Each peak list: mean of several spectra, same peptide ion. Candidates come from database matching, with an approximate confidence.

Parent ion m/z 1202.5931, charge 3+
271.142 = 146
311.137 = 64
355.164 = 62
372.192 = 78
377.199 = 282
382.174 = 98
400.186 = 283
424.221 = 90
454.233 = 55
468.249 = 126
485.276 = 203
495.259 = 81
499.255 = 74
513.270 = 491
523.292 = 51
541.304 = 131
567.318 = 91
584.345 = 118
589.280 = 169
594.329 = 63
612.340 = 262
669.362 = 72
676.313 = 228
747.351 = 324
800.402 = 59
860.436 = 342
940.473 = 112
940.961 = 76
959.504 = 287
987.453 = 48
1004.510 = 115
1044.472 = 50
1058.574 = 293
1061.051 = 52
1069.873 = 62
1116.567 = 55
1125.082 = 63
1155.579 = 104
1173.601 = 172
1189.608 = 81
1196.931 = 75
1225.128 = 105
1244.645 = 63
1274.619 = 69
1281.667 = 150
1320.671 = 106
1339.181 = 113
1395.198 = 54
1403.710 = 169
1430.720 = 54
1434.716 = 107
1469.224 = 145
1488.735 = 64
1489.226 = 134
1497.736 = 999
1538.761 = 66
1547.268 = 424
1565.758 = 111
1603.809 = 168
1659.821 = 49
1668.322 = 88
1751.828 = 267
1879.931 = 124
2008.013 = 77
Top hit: AAGAELVGMEDLAEQIKKGEMNFDVVIASPDAMR - very high
Chemical formula: C154H253N41O52S3
Calculated monoisotopic mass: 3604.7575 Da
Cleavages seen: 26 of 33
Ion assignments:
271.142 = 146 (b4)
311.137 = 64 (?)
355.164 = 62 (?)
372.192 = 78 (a5)
377.199 = 282 (y3)
382.174 = 98 (b5-H2O)
400.186 = 283 (b5)
424.221 = 90 (?)
454.233 = 55 (?)
468.249 = 126 (?)
485.276 = 203 (a6)
495.259 = 81 (b6-H2O)
499.255 = 74 (?)
513.270 = 491 (b6)
523.292 = 51 (?)
541.304 = 131 (?)
567.318 = 91 (?)
584.345 = 118 (a7)
589.280 = 169 (y5)
594.329 = 63 (b7-H2O)
612.340 = 262 (b7)
669.362 = 72 (b8)
676.313 = 228 (y6)
747.351 = 324 (y7)
800.402 = 59 (b9)
860.436 = 342 (y8)
940.473 = 112 (?)
940.961 = 76 (?)
959.504 = 287 (y9)
987.453 = 48 (?)
1004.510 = 115 (y18++)
1044.472 = 50 (b11)
1058.574 = 293 (y10)
1061.051 = 52 (y19++)
1069.873 = 62 (?)
1116.567 = 55 (y20-NH3++)
1125.082 = 63 (y20++)
1155.579 = 104 (?)
1173.601 = 172 (y11)
1189.608 = 81 (y21++)
1196.931 = 75 (prec-NH3+++)
1225.128 = 105 (y22++)
1244.645 = 63 (?)
1274.619 = 69 (b24++)
1281.667 = 150 (y23++)
1320.671 = 106 (y12)
1339.181 = 113 (y24++)
1395.198 = 54 (y25-NH3++)
1403.710 = 169 (y25++)
1430.720 = 54 (?)
1434.716 = 107 (y13)
1469.224 = 145 (y26++)
1488.735 = 64 (y27-H2O++)
1489.226 = 134 (y27-NH3++)
1497.736 = 999 (y27++)
1538.761 = 66 (y28-NH3++)
1547.268 = 424 (y28++)
1565.758 = 111 (y14)
1603.809 = 168 (y29++)
1659.821 = 49 (y30-NH3++)
1668.322 = 88 (y30++)
1751.828 = 267 (y16)
1879.931 = 124 (y17)
2008.013 = 77 (y18)

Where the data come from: Species of origin: Escherichia coli. Fragment ions were generated by HCD.